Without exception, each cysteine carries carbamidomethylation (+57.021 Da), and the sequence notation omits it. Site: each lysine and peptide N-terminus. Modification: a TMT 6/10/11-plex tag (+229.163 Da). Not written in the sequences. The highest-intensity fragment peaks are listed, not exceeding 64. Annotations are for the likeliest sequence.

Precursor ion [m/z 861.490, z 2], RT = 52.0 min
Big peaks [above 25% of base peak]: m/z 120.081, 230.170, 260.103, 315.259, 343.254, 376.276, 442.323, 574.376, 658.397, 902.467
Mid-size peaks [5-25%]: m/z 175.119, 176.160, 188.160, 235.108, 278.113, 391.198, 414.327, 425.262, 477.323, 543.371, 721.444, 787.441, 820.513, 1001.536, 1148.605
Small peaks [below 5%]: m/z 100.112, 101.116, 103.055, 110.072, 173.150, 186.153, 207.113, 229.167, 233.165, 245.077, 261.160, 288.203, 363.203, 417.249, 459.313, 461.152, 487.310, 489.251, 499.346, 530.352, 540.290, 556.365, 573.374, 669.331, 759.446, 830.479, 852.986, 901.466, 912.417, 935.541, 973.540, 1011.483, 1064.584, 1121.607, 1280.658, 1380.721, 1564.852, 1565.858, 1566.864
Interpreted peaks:
376.276	y1
477.323	y2
574.376	y3
721.444	y4
820.513	y5
935.541	y6
1064.584	y7
1280.658	y9
343.254	b1
442.323	b2
543.371	b3
658.397	b4
787.441	b5
902.467	b6
1001.536	b7
1148.605	b8
459.313	y2-H2O
556.365	y3-H2O
315.259	a1
414.327	a2
759.446	a5
973.540	a7
245.077	internal-DE
461.152	internal-TDED
120.081	imm F
230.170	intact tag
Proposed peptides:
  LVTDEDVFPTK [firm, 99%]
Elemental formula: C73[13C]8H130N14[15N]2O24
Bonds covered: 10 of 10
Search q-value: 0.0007
Source protein: MOB kinase activator 2 (Mob2, Q8VI63)
Protein's organism: Mus musculus
Residues the ladder does not order: none

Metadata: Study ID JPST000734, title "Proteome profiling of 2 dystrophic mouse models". Species of origin: Mus musculus. Peptides were generated by digestion with trypsin. Instrument: Q Exactive, HCD.